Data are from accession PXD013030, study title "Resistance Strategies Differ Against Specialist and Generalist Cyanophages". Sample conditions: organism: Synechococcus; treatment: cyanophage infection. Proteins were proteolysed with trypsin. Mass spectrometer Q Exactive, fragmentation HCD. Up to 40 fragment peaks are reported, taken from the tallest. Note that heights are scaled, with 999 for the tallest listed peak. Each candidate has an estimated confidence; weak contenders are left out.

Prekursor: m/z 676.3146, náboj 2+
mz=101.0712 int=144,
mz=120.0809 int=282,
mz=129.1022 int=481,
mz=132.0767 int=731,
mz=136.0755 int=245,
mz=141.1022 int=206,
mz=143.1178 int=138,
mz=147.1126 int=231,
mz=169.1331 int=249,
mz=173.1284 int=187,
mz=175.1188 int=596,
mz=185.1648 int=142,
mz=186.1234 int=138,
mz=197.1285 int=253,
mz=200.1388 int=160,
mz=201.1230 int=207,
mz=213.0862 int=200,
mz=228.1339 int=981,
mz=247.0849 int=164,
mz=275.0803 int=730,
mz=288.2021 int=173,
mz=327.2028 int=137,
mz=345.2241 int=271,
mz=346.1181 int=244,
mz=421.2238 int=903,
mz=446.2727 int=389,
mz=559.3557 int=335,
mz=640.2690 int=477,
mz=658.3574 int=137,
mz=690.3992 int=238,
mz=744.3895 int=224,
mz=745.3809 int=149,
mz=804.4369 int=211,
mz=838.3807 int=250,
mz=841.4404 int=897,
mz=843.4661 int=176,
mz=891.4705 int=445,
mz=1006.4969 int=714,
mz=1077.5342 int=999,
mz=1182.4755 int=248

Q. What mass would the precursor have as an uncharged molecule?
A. Applying (m/z − 1.00728) × 2 yields 1350.615 Da.

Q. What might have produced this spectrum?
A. NC(cam)ADSNMLTGLR
Match confidence: fairly high, 90%

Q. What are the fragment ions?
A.
| m/z | ion |
|---|---|
| 1077.5342 | y10 |
| 275.0803 | b2 |
| 1006.4969 | y9 |
| 175.1188 | y1 |
| 891.4705 | y8 |
| 446.2727 | y4 |
| 559.3557 | y5 |
| 345.2241 | y3 |
| 346.1181 | b3 |
| 690.3992 | y6 |
| 804.4369 | y7 |
| 288.2021 | y2 |
| 247.0849 | a2 |

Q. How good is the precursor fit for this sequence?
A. The m/z should be 676.3083 in theory, so the error is +9.3 ppm.

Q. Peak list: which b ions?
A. b2 and b3.